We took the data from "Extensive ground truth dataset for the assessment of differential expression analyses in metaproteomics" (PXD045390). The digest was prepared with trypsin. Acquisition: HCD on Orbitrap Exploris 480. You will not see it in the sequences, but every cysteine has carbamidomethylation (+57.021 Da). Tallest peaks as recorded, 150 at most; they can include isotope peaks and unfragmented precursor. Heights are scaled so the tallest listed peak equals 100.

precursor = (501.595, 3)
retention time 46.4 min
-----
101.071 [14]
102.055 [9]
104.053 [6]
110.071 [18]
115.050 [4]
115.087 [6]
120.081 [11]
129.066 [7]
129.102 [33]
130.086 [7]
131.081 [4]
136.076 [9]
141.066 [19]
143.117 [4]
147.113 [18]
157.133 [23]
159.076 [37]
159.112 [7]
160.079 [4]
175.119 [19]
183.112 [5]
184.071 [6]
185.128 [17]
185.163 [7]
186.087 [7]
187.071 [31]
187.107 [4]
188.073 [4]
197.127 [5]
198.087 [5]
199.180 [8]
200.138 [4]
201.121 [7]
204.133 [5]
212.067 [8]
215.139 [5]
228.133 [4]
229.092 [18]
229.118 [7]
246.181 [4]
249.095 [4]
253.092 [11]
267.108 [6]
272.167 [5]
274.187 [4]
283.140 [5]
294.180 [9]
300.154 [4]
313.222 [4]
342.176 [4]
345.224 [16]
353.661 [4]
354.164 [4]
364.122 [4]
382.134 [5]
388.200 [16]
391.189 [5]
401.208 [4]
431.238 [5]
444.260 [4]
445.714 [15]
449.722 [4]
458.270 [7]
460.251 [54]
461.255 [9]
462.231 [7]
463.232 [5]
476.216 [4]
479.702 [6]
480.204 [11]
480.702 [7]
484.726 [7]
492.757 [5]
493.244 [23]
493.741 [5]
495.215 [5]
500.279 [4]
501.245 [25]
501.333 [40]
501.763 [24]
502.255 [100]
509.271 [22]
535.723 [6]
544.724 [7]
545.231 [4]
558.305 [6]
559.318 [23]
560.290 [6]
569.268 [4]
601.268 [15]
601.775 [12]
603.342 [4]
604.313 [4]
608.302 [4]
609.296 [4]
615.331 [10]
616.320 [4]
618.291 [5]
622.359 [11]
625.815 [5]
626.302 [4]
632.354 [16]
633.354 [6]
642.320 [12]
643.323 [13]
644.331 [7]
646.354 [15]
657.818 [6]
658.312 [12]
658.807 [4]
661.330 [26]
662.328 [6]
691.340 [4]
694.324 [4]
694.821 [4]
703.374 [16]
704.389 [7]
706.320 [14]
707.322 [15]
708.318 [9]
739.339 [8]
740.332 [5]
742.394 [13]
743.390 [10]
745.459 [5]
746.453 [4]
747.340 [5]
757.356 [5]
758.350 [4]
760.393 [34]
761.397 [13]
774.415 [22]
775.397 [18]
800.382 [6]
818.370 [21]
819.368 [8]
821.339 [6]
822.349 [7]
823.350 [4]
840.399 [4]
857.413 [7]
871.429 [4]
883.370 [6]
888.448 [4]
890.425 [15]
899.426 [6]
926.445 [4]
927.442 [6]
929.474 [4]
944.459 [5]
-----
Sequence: KLAMGGGQGGSVDAVR
Probability: 0.99
Molecular formula: C61H107N21O21S
Calculated monoisotopic mass: 1501.7671 Da
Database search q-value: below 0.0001
Measured neutral mass: 1501.763 Da
Order not shown by the fragments: K1-A3
Fragment ions:
101.071,imm(Q)
104.053,imm(M)
175.119,y1
274.187,y2
313.222,b3
345.224,y3
444.260,b4
460.251,y4
461.255,y4+i
493.244,y11-NH3^2
493.741,y11-NH3^2+i
558.305,b6
559.318,y5
615.331,b7
646.354,y6
703.374,y7
760.393,y8
761.397,y8+i
840.399,b10-NH3
871.429,y9-NH3
888.448,y9
926.445,b11-H2O
927.442,b11-NH3
944.459,b11
Probable second peptide in the scan: GEILEHDPM(ox)ASER [z=3] - b2 187.071, b3 300.154, y4 462.231, y6 706.320, y7 821.339